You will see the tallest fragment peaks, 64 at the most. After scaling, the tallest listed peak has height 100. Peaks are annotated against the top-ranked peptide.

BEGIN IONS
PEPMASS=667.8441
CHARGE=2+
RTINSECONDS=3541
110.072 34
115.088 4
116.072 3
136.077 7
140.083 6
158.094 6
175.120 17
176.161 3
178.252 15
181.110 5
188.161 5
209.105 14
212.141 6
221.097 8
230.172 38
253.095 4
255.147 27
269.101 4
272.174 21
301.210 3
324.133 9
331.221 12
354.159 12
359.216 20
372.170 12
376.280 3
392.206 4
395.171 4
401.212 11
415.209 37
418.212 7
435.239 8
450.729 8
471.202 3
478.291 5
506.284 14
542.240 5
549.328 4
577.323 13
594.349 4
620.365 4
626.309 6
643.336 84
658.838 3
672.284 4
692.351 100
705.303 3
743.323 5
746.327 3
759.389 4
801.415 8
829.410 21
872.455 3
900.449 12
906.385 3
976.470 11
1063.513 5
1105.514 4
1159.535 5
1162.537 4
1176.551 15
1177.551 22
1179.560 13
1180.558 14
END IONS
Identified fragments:
- 175.120: y1 +R
- 272.174: y2 +P
- 435.239: y3 +Y
- 643.336: y5 +HA
- 976.470: y8 +FAD
- 359.216: b1 +(+229.16)-E
- 506.284: b2 +F
- 577.323: b3 +A
- 692.351: b4 +D
- 829.410: b5 +H
- 415.209: b5 2+
- 900.449: b6 +A
- 450.729: b6 2+
- 1063.513: b7 +Y
- 158.094: y1-NH3
- 255.147: y2-NH3
- 418.212: y3-NH3
- 626.309: y5-NH3
- 331.221: a1
- 478.291: a2
- 549.328: a3
- 801.415: a5
- 872.455: a6
- 658.838: p-H2O 2+
- 181.110: int(HA-CO)
- 209.105: int(HA)
- 253.095: int(DH)
- 324.133: int(ADH)
- 372.170: int(HAY)
- 395.171: int(ADHA)
- 471.202: int(FADH)
- 110.072: imm H
- 136.077: imm Y
- 230.172: intact tag
Leading candidate: (+229.16)-EFADHAYPR
Certainty: 0.99
Not ruled out: none in contention
PTMs: a TMT 6/10/11-plex tag on the N-terminus | Theoretical neutral mass: 1333.6618 Da | Precursor error: +8.9 ppm | Intensity explained: 74% | Protein: Beta-lactamase domain protein (Dhaf_0271, B8G0S0)

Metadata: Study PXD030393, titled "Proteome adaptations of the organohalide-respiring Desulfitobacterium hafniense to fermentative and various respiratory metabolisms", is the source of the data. Organism: Desulfitobacterium hafniense DCB-2. Conditions of this sample: strain: DCB-2; material: cells; extract: OFF-Gel peptide fraction; fraction: 05. Proteins were subjected to digestion with trypsin. Fragmentation was carried out by HCD, with Orbitrap Fusion Lumos as the instrument.